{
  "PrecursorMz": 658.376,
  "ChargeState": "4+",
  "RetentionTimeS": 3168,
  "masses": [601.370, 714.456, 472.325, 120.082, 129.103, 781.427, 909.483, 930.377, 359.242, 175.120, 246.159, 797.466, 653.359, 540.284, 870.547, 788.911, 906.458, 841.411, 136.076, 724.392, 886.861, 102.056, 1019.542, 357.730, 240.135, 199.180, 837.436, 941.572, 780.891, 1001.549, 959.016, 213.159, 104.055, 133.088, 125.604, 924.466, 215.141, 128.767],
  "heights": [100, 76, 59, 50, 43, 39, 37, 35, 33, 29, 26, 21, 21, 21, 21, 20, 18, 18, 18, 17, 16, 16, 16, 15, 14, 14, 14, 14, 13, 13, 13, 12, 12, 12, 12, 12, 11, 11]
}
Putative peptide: EKTSMLFSLPDKAGALAGVLELLAR (almost certain, 99%)
Modifications: none
Calculated mass: 2629.4513 Da
Matched intensity: 65%
Residues whose order the peaks leave open: E1-S8, P10-A15
Labelled peaks: a1 = 102.056 | immonium M = 104.055 | immonium F = 120.082 | y1 = 175.120 | VL internal = 213.159 | b2-H2O = 240.135 | y2 = 246.159 | y6++ = 357.730 | y3 = 359.242 | y4 = 472.325 | PDKAGA internal = 540.284 | y5 = 601.370 | y6 = 714.456 | b15++ = 788.911 | y16++ = 797.466 | y8 = 870.547 | b18++ = 909.483 | b8 = 924.466 | y9 = 941.572 | b19++ = 959.016 | b9-H2O = 1019.542

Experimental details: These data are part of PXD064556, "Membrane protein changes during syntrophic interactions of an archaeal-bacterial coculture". The study covers Nitratidesulfovibrio vulgaris str. Hildenborough and Methanococcus maripaludis S2. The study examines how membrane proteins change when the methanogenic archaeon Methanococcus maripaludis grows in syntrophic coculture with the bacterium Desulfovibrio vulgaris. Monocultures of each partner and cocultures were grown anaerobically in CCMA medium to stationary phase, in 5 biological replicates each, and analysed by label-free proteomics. Recorded for this sample: material: whole cells; medium: CCMA medium, anaerobic, 37 °C; time: stationary phase. Protein cleavage by trypsin. These are HCD spectra acquired on Orbitrap Exploris 480.